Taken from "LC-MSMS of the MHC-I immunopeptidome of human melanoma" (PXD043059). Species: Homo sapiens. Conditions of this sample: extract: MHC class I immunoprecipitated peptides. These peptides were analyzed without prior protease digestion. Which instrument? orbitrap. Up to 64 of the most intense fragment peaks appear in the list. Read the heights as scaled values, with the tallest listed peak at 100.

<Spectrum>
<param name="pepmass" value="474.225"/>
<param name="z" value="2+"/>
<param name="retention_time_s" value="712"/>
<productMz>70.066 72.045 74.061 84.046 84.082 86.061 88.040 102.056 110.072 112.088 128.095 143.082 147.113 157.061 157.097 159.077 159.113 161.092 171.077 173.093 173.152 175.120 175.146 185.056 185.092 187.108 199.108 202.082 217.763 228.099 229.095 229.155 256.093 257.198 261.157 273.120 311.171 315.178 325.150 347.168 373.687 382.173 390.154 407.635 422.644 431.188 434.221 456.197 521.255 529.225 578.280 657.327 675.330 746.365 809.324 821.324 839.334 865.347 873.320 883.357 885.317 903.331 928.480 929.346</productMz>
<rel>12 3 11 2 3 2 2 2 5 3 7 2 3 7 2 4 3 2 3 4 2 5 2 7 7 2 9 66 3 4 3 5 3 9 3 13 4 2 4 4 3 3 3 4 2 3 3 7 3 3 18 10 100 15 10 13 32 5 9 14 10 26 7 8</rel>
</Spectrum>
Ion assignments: 70.066 immonium P, 74.061 immonium T, 84.082 immonium K-NH3, 102.056 immonium E, 147.113 y1, 159.077 int(GT), 185.056 b2-NH3, 202.082 b2, 256.093 b3-NH3, 273.120 b3, 373.687 y8^2, 434.221 y4, 521.255 y5, 529.225 int(PGSGTE), 578.280 y6, 657.327 y7-H2O, 675.330 y7, 746.365 y8
Proposed sequence: SNAPGSGTEK
Estimated confidence: 0.99
Runners-up: none found
Share of listed intensity explained: 51%
Cleavages seen: 6 of 9
Protein match: Engulfment and cell motility protein 2 (ELMO2, Q96JJ3)
Protein's organism: Homo sapiens